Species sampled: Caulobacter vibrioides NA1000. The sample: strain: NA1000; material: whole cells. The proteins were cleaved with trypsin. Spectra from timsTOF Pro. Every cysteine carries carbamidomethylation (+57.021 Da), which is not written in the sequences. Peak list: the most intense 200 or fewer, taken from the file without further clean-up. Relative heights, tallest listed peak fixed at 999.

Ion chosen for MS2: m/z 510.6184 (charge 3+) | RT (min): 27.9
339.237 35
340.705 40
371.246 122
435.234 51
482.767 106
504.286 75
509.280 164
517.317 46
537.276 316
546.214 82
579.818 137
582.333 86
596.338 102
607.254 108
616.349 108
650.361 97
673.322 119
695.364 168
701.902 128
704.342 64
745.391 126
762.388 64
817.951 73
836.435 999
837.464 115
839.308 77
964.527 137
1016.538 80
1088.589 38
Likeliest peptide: QVAGPIKGELAQYR
Match confidence: 90%
Could also be: none in contention
Share of listed intensity explained: 49%
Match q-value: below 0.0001
Protein match: ATP synthase subunit alpha (atpA, B8H5I2)
Organism: Caulobacter vibrioides
Neutral mass: 1528.833 Da
Assignments:
435.234,b5-H2O
482.767,y8++
537.276,y4
616.349,y11++
650.361,y5
762.388,y6-NH3
836.435,y7
964.527,y8